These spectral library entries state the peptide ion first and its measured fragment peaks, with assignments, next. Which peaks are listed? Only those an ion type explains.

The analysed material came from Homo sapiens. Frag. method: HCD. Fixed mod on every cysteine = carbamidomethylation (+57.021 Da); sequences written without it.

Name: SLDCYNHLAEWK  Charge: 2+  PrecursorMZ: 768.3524
110.072	107	imm H
129.102	256	y1-H2O
130.086	222	y1-NH3
133.043	43	imm C(cam)
136.076	44	imm Y
147.113	400	y1
159.092	419	imm W
173.128	999	a2
201.123	374	b2
229.118	33	int(LD)
276.065	101	int(DC)
315.184	36	y2-H2O
316.149	129	b3
333.193	817	y2
444.224	162	y3-H2O
451.230	44	int(HLAE)
462.235	117	y3
530.763	31	y8^2
533.273	292	y4
610.779	240	y9^2
646.355	156	y5
659.784	37	y10-NH3^2
668.293	333	y10^2
724.831	39	y11^2
759.339	86	prec-H2O^2
783.410	177	y6
862.351	89	a7
890.341	177	b7
897.459	223	y7
1003.417	234	b8
1060.529	185	y8
1074.459	163	b9
1186.492	35	b10-NH3
1203.510	447	b10
1220.557	125	y9
1335.582	217	y10
1389.582	75	b11
Match probability: 99%

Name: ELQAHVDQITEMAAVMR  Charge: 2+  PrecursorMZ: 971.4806
175.119	117	y1
209.103	92	int(AH)
209.139	45	int(HV-CO)
215.139	42	a2
225.123	73	b2-H2O
237.134	75	int(HV)
242.150	28	int(LQ)
306.158	103	y2
308.173	34	int(AHV)
337.161	32	int(QAH)
353.182	155	b3-H2O
371.191	162	b3
405.227	102	y3
424.219	28	b4-H2O
442.229	96	b4
476.265	116	y4
547.301	99	y5
551.296	229	a5
561.275	206	b5-H2O
579.289	432	b5
650.364	39	a6
660.346	105	b6-H2O
678.351	551	b6
742.353	28	y13-NH3^2
750.868	410	y13^2
775.373	75	b7-H2O
786.388	77	y14^2
793.382	177	b7
807.389	109	y7
841.407	69	y15-H2O^2
841.911	144	y15-NH3^2
850.417	102	y15^2
903.423	37	b8-H2O
906.957	82	y16^2
908.430	359	y8
921.443	118	b8
962.472	816	prec-H2O^2
1016.509	31	b9-H2O
1021.513	209	y9
1034.528	139	b9
1132.557	44	y10-NH3
1149.574	332	y10
1264.601	999	b11
1363.668	709	y12
1395.663	38	b12
1500.729	371	y13
1537.724	39	b14
1571.774	156	y14
Match probability: 99%